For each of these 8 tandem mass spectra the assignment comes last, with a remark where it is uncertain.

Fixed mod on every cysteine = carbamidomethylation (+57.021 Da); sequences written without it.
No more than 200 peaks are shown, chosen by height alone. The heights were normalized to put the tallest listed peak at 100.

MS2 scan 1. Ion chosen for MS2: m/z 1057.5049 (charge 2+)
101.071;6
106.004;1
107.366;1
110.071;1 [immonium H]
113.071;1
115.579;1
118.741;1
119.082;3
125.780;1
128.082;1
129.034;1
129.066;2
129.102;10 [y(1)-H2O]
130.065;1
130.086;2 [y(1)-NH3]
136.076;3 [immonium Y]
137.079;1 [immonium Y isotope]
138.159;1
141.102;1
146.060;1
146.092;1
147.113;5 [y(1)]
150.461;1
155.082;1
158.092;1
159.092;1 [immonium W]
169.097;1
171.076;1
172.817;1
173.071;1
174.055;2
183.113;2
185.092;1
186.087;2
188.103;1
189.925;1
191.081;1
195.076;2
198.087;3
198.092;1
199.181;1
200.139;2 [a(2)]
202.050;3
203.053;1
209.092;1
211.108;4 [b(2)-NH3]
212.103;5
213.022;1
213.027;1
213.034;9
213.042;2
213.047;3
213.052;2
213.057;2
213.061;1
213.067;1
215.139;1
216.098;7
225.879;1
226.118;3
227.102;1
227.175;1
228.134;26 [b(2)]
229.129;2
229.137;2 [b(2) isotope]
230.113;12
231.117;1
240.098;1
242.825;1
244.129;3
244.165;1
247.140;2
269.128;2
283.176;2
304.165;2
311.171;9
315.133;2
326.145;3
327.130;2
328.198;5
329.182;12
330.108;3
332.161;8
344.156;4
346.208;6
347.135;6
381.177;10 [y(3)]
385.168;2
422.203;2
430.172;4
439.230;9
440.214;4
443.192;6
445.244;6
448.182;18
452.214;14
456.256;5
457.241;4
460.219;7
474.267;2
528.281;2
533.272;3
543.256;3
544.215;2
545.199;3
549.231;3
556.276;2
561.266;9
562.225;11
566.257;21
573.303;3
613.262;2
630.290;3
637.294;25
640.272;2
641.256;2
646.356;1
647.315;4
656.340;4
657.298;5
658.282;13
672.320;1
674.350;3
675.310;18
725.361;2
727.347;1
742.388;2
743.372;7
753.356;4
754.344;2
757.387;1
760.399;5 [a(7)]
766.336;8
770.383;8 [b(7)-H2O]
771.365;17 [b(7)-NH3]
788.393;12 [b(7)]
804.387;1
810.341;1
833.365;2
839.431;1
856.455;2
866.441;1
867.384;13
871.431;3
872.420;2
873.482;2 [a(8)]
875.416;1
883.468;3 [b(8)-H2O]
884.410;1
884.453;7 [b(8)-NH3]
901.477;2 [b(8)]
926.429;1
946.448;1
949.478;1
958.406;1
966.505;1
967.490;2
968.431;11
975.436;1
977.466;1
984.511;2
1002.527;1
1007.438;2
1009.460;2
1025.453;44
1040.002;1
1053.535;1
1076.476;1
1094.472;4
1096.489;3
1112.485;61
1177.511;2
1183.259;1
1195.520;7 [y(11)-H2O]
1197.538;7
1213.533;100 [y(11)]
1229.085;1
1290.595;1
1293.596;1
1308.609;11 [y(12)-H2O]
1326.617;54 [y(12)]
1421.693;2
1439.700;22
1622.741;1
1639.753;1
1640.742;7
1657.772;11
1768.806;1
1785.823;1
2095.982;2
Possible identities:
- NLVSWTSIISGYAM[+15.9949]HGM[+31.9898]AK 25%
- NLVSWTSIISGYAMH[+15.9949]GM[+31.9898]AK 5%
- something unlisted 70%

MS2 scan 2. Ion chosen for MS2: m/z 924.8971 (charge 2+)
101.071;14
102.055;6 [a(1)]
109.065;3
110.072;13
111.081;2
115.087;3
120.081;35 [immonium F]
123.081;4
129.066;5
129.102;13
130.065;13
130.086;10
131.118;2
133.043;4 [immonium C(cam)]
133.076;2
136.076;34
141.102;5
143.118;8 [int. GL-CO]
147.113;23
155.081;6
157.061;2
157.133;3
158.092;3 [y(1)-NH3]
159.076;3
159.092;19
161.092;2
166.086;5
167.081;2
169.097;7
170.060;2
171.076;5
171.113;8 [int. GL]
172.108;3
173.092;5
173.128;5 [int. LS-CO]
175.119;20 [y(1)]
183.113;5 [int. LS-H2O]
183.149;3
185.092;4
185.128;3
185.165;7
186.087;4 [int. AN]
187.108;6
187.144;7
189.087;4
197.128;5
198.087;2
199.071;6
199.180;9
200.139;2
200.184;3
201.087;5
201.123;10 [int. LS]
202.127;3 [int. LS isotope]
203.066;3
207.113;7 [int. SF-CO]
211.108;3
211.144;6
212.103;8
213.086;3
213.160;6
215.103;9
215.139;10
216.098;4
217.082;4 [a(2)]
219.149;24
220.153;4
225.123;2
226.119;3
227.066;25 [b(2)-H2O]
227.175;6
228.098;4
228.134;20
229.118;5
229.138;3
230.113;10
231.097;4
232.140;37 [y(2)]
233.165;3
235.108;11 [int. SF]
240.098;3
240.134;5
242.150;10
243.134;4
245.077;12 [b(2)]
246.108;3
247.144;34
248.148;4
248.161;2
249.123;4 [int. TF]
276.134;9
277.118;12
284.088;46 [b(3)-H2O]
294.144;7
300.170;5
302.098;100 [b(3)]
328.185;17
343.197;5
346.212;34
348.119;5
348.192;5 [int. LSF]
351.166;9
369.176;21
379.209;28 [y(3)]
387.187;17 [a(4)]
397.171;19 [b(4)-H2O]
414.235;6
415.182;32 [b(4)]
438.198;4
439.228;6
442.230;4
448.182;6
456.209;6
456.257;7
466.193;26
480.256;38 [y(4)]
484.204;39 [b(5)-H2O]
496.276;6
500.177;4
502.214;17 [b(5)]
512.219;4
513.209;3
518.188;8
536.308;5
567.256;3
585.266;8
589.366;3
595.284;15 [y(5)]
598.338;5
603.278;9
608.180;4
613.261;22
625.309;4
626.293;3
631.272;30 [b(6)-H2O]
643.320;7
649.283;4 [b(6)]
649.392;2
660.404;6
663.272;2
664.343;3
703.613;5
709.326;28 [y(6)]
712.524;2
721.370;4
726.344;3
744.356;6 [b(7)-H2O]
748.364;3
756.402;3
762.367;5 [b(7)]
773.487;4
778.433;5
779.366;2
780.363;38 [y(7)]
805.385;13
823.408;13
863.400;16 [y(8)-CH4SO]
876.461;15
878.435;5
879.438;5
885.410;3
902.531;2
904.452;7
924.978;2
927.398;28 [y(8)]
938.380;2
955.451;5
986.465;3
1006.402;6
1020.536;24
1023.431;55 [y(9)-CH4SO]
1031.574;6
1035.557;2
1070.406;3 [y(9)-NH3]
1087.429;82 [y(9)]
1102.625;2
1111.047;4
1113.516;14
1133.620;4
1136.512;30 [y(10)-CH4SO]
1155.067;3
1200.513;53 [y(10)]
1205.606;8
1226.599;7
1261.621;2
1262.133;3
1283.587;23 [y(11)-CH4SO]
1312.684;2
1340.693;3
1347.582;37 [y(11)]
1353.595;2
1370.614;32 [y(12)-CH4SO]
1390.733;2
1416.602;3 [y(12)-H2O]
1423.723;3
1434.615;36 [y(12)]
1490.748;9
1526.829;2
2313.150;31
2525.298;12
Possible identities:
- [+42.0106]-SDGLSFLCM[+15.9949]ANDTFGR 70%
- something unlisted 30%

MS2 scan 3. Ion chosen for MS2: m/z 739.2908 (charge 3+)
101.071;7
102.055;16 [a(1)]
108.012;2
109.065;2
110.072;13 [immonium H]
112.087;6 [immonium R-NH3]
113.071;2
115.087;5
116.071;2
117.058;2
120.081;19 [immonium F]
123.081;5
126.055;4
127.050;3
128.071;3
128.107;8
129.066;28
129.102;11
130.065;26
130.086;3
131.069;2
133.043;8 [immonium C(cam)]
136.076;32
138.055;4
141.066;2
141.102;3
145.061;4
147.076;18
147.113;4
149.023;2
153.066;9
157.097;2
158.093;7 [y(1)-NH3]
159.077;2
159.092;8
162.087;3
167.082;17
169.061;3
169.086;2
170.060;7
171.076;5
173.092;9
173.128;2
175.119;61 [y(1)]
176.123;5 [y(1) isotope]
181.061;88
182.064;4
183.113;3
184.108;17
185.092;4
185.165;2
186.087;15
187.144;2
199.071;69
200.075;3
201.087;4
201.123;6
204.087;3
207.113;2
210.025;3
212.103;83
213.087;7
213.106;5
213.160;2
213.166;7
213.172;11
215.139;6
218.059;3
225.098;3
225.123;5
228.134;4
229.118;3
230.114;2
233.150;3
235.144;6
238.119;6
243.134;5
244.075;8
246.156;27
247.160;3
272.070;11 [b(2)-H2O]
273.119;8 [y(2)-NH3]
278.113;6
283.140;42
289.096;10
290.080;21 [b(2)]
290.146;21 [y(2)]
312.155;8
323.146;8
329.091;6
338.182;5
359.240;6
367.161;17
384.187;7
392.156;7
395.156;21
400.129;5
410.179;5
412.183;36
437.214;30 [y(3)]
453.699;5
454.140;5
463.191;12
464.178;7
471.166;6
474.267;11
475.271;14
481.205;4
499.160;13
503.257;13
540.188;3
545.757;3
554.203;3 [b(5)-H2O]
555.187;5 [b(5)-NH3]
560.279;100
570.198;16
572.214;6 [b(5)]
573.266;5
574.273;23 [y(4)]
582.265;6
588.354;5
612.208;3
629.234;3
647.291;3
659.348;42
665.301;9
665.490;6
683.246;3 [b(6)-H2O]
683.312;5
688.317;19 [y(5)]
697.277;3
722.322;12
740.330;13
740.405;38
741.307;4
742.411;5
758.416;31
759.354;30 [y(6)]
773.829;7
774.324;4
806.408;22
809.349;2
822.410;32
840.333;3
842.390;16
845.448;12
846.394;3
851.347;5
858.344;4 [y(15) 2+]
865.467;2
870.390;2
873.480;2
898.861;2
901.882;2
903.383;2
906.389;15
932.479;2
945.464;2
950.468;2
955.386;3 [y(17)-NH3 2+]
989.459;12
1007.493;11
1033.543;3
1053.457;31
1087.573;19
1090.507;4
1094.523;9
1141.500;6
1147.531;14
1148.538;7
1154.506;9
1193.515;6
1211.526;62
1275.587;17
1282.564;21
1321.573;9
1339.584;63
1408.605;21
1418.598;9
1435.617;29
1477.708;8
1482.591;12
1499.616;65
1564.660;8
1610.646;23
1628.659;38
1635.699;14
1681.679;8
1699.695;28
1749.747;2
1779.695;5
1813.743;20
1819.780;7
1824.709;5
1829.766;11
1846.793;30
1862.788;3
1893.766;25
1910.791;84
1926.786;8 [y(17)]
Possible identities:
- ECPNAECGAGTFM[+31.9898]ANHFDR 40%
- something unlisted 60%

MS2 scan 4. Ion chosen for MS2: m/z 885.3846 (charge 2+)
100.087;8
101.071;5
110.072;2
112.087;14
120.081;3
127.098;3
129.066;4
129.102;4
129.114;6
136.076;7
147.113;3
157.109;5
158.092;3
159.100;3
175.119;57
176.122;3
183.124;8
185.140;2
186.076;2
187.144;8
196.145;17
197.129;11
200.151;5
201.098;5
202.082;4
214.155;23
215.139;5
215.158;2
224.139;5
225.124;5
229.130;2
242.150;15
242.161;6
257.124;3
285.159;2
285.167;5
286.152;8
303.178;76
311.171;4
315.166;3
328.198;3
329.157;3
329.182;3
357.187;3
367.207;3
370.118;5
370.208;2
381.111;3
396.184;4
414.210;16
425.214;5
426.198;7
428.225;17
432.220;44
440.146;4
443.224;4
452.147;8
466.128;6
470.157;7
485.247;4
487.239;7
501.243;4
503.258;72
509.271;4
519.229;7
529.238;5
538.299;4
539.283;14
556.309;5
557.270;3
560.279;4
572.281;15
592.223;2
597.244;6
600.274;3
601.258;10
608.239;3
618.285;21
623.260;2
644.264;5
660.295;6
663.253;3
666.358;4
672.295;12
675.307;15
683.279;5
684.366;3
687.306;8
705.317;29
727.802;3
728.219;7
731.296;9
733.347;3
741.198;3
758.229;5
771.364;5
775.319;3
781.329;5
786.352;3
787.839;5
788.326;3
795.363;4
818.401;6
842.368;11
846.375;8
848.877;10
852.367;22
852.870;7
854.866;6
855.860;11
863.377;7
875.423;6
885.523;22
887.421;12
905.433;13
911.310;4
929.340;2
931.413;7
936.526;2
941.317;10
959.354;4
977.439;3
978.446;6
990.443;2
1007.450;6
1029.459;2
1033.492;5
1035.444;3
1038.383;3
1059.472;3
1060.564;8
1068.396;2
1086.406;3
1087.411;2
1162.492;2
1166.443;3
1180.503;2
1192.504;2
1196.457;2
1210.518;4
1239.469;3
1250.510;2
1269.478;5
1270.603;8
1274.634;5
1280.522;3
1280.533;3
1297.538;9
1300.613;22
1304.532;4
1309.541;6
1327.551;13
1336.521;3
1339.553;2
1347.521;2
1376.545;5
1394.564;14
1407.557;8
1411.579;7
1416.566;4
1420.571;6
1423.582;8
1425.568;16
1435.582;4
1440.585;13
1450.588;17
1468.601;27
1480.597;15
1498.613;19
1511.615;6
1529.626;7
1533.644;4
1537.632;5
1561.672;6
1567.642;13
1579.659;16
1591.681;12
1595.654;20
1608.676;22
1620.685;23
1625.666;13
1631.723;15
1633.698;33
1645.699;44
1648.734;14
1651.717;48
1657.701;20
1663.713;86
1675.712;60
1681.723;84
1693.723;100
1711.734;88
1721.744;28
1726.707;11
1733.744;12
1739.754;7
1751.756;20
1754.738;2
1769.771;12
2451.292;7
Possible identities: not identified

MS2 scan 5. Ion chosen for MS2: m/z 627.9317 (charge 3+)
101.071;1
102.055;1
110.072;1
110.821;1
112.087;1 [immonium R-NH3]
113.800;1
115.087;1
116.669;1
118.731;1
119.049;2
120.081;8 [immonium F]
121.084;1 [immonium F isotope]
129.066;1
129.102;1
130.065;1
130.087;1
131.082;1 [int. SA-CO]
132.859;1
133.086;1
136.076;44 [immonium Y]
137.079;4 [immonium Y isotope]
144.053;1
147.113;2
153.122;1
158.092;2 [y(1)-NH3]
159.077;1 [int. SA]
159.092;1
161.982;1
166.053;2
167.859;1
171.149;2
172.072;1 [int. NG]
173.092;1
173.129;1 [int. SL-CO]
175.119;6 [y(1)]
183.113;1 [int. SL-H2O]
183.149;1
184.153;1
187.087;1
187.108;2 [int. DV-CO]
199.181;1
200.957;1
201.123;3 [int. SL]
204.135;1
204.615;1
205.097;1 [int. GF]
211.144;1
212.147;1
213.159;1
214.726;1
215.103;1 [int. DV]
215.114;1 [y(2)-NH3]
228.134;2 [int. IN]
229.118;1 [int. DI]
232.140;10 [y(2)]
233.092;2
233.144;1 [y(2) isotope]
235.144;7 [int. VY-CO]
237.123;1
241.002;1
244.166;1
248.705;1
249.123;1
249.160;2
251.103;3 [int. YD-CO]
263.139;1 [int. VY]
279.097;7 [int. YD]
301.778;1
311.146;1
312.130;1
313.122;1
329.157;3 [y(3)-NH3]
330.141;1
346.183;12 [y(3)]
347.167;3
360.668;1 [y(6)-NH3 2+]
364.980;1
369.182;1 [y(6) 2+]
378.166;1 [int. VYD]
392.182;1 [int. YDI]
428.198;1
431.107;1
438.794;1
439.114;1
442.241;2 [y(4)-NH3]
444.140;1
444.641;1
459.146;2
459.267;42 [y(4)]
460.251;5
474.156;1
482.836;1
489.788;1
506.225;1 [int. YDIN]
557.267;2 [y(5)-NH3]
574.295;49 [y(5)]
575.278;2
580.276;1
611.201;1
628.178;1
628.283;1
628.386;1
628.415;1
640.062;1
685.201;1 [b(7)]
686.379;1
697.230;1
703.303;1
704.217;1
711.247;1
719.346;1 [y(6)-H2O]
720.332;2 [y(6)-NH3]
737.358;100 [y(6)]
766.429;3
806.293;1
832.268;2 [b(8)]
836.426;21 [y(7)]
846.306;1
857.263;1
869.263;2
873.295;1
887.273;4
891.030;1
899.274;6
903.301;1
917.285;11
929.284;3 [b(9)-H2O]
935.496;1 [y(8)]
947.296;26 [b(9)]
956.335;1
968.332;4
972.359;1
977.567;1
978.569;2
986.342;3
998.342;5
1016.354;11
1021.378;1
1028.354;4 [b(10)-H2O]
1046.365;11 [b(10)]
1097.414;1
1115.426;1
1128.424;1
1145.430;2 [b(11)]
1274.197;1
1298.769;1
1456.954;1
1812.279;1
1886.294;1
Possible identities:
- SSLSAEGFDVVYDINGR with an iron(III) ion in place of three protons (+52.911 Da); the site is not settled 90%

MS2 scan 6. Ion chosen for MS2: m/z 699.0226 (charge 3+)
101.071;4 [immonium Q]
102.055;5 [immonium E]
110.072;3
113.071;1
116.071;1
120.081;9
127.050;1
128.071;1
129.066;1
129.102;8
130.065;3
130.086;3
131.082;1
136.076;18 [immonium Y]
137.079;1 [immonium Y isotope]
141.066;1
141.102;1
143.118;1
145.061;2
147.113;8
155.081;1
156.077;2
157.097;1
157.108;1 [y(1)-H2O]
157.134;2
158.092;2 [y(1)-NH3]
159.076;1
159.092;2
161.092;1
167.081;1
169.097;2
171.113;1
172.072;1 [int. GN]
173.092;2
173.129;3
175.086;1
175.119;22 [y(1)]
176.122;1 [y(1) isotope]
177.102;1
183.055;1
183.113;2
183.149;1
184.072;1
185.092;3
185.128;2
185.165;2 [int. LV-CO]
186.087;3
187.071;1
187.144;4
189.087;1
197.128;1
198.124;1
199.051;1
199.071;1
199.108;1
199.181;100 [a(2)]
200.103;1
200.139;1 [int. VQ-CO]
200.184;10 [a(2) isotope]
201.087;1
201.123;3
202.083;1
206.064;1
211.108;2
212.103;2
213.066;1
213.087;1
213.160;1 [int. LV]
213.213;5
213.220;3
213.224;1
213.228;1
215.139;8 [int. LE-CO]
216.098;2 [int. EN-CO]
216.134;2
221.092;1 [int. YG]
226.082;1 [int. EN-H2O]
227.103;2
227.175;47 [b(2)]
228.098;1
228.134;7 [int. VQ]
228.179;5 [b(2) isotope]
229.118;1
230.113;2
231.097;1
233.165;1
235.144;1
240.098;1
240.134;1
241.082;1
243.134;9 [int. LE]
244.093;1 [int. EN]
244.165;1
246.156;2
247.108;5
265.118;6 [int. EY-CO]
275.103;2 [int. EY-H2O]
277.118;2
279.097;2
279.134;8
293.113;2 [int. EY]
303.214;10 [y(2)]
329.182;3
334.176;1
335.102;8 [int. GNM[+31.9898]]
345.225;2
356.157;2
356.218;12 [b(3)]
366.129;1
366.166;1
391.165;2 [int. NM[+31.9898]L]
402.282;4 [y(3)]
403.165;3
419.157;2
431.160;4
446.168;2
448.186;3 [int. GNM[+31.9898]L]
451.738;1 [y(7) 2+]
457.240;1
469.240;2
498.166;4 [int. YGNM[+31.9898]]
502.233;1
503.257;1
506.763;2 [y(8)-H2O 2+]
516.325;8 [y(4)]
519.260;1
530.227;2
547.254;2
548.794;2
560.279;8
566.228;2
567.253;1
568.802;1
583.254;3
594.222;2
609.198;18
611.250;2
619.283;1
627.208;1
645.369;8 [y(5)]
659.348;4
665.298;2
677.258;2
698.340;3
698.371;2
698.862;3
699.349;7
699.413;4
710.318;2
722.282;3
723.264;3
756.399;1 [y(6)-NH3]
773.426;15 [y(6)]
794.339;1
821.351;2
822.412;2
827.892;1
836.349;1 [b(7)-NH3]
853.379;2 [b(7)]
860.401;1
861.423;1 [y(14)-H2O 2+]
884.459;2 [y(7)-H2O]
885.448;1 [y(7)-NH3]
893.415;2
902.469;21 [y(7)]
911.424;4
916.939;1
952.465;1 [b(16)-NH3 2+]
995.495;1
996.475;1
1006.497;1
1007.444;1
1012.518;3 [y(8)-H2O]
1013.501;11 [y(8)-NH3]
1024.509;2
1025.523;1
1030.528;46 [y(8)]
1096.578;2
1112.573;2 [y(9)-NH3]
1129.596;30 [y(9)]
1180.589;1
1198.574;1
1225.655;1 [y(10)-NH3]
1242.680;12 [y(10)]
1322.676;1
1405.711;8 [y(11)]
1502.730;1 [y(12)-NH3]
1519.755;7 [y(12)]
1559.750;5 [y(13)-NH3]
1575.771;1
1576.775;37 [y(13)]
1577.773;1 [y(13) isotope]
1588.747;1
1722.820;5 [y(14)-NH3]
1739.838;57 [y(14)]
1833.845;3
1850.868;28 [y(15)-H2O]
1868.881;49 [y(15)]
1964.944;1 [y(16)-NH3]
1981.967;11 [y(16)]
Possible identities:
- LLEYGNM[+31.9898]LVQEQENVKR 90%

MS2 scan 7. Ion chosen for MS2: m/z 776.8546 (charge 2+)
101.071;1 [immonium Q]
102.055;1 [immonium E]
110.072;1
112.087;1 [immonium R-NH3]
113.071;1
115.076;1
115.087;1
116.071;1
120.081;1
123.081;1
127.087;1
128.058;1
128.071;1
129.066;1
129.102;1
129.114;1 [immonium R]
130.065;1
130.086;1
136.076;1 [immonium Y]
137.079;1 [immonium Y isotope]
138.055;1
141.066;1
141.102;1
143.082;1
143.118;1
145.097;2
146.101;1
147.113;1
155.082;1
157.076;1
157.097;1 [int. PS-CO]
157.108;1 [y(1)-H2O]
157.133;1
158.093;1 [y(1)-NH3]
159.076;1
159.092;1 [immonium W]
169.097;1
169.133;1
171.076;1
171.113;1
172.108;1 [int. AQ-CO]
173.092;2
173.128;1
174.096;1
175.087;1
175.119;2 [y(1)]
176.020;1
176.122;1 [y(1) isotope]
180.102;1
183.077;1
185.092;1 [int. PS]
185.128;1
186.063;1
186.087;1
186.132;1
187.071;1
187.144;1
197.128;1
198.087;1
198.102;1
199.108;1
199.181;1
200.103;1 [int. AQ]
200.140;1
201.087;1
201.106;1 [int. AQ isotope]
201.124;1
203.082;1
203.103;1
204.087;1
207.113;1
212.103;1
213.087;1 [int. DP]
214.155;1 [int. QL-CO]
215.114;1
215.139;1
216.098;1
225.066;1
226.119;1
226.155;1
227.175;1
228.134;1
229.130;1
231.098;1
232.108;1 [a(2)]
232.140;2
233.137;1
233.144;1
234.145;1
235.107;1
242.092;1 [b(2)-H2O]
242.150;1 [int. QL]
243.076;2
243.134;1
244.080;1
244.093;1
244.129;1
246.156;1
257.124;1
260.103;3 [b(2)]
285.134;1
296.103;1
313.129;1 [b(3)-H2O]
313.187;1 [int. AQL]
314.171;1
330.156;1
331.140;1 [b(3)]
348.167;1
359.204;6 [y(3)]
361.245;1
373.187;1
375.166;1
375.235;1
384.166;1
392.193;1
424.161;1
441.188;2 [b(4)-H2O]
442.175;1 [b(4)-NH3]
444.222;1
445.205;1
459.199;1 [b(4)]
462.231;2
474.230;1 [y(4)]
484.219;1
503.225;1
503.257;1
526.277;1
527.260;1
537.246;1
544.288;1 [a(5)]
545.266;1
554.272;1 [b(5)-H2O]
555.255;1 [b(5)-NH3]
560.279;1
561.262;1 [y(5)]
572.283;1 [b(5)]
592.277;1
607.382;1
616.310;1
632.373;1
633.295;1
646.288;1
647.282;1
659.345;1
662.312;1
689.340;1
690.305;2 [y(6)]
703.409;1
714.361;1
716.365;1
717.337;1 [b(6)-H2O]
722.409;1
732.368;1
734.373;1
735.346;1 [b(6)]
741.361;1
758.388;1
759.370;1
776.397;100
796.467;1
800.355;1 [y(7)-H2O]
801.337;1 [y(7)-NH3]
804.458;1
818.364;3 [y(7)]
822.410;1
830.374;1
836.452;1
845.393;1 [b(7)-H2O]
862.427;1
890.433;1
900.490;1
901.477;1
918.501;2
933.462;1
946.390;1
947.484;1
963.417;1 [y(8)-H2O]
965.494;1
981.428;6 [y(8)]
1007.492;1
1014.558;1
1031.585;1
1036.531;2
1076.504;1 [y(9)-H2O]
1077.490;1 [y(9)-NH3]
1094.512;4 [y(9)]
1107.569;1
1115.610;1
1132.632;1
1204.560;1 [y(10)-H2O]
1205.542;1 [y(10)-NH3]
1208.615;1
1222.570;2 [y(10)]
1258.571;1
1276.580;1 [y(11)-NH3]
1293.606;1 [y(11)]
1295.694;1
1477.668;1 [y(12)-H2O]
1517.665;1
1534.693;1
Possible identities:
- GW[+15.9949]AQLYQESDPSR 75%
- something unlisted 25%

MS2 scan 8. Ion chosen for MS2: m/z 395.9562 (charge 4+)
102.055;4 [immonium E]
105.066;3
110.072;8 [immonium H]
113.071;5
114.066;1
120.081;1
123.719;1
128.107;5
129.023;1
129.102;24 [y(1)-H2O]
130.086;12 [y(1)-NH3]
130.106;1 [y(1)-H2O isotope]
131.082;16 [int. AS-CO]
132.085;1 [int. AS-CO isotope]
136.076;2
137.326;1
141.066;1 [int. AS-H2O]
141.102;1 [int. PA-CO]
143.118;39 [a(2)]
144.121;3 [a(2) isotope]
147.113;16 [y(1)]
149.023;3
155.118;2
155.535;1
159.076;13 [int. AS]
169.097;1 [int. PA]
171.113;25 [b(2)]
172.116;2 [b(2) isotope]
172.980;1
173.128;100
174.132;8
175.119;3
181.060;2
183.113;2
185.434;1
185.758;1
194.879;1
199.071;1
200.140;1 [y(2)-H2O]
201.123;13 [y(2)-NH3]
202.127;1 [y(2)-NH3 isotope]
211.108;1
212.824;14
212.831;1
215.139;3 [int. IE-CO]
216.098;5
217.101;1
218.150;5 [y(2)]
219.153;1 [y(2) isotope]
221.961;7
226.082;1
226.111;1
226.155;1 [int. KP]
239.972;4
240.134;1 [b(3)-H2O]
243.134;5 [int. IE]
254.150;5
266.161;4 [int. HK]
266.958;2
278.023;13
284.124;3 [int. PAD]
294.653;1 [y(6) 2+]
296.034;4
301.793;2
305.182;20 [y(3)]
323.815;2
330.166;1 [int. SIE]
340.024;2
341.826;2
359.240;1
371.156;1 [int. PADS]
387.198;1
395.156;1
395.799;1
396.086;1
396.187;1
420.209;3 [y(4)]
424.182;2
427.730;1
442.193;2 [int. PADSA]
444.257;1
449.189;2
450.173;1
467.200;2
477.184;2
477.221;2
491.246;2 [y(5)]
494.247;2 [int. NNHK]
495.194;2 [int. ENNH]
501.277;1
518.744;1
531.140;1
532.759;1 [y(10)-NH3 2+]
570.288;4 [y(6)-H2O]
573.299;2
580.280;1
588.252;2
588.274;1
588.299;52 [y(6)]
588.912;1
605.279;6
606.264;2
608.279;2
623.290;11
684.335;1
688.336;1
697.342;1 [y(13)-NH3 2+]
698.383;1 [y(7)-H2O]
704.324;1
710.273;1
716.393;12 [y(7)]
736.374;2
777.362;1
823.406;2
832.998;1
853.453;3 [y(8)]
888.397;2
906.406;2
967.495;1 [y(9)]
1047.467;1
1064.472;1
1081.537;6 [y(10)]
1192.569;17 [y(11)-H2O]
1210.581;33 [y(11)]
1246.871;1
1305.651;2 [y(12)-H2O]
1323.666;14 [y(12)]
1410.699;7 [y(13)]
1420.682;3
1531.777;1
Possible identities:
- VASIENNHKPADSAK 75%
- something unlisted 25%

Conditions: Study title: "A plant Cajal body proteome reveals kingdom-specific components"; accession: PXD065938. Organism: Nicotiana benthamiana. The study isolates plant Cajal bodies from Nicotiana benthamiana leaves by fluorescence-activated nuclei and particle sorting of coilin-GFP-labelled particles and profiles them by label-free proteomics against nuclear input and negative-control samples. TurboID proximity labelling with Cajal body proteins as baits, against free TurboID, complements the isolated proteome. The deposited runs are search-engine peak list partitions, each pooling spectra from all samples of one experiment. The proteins were cleaved with trypsin. Charge deconvolution was applied to those fragments whose charge was readable.